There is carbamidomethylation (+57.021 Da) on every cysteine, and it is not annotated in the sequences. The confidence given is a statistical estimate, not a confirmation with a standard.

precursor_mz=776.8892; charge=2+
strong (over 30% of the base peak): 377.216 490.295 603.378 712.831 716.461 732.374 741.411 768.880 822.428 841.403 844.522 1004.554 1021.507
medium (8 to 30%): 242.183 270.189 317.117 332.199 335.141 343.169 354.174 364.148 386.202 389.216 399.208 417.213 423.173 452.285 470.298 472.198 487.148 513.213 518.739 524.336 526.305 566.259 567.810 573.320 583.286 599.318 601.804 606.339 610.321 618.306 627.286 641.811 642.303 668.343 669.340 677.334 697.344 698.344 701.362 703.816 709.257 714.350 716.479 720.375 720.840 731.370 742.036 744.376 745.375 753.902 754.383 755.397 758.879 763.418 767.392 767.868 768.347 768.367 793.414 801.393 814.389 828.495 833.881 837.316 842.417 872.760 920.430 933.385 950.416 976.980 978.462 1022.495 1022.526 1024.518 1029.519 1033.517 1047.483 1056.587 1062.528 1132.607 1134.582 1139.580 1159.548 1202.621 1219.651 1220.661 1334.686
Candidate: AFDSQCQILLTTR (confidence 0.99)
Share of listed intensity explained: 34%; Cleavages seen: 9 of 12; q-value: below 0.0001; Protein match: Apoptotic protease-activating factor 1 (APAF1, O14727); Location: 253-265; Taxon: Homo sapiens; Residues the ladder does not order: A1-F2, T11-R13
Explained peaks:
377.216	y3
490.295	y4
601.804	y10-17^2+
603.378	y5
610.321	y10^2+
709.257	b6
716.461	y6
732.374	y12-18^2+
768.367	precursor-17^2+
837.316	b7
844.522	y7
933.385	b8-17
950.416	b8
1004.554	y8
1132.607	y9
1159.548	b10-17
1202.621	y10-17
1219.651	y10
1220.661	y10 isotope
1334.686	y11
Apparently also in the isolation window: LMATLSNTNPSFVR (2+, m/z 775.90): b4 417.213, b7 731.370, y9 1021.507, y10 1134.582

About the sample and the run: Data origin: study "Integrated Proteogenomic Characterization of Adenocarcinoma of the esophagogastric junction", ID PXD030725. Organism: Homo sapiens. The sample: material: esophagogastric junction tissue. The peptides result from digestion with trypsin. MS instrument: autoflex.